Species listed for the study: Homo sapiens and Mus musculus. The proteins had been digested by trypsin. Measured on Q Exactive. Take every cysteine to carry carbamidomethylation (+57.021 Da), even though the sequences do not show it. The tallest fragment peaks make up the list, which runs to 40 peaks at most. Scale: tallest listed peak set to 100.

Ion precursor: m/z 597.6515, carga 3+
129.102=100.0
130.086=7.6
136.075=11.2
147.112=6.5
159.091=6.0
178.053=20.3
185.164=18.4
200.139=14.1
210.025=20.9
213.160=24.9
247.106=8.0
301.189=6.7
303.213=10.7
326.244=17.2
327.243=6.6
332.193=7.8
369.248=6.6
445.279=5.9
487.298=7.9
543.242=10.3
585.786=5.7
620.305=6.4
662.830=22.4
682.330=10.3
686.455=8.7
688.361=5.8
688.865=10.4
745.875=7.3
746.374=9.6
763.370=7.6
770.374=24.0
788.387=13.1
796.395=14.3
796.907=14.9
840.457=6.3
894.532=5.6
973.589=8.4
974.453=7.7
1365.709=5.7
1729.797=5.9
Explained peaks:
* 147.112 = y1+ +K
* 332.193 = y3+ +GQ
* 445.279 = y4+ +L
* 686.455 = y6+ +KI
* 973.589 = y9+ +GMV
* 487.298 = y9++
* 688.361 = y13++
* 745.875 = y14++ +N(+0.98)
* 796.395 = y15++ +T
* 200.139 = b2+ +AK
* 301.189 = b3+ +T
* 129.102 = y1-H2O+
* 130.086 = y1-NH3+
* 746.374 = y14++ isotope
Candidates:
1. AKTN(+0.98)ADTDGMVKILGQK, probability 90%
Modifications: deamidation on N4
Chemical formula: C75H131N21O27S
Theoretical neutral mass: 1789.9244 Da
Intensity explained: 41%
Source protein: Dihydrolipoyl dehydrogenase, mitochondrial (DLD, P09622)
Location: 429-445
Observed mass: 1789.933 Da